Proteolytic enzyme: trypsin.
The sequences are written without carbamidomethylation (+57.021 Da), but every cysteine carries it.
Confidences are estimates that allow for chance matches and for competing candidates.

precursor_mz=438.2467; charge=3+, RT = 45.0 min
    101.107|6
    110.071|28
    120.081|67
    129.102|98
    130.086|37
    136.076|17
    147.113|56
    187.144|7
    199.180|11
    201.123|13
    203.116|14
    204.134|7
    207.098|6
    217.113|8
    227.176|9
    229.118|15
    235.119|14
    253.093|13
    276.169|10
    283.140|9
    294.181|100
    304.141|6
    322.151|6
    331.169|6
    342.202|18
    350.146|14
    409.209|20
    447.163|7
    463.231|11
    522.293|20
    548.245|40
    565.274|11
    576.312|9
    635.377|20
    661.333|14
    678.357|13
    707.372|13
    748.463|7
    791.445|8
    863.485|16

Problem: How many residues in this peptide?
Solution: 11 residues long.

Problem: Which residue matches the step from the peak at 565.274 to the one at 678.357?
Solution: Between the peaks lies a gap of 113.083, matching leucine or isoleucine (L/I), for which the residue mass is 113.084.

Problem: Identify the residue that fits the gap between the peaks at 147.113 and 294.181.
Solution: For a gap of 147.068, the match is phenylalanine (F), with residue mass 147.068.

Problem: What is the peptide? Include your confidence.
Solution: KSPHDLLLDFK
ID confidence: firm

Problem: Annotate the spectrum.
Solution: y1 147.11, y2 294.18, y3 409.21, y4 522.29, y5 635.38, y6 748.46, y7 863.49, b5 565.27, b5++ 283.14, b6 678.36, b7 791.45, y1-H2O 129.10, y1-NH3 130.09, y2-H2O 276.17, b4-NH3++ 217.11, b5-NH3 548.25, b6-NH3 661.33, b6-NH3++ 331.17, a1 101.11, int. LL-CO 199.18, int. DL-CO 201.12, int. LL 227.18, int. DL 229.12, int. PH 235.12, int. HD 253.09, int. SPH-H2O 304.14, int. SPH 322.15, int. DLL 342.20, int. PHD 350.15, int. PHDL 463.23, int. PHDLL 576.31, imm. H 110.07, imm. F 120.08

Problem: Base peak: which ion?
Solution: You are looking at y2 at m/z 294.181, which corresponds to the last 2 residues (FK), charge 1+.

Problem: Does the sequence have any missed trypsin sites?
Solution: Cleavage was missed after K1, for a total of 1.

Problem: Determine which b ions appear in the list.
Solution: b5, b6 and b7.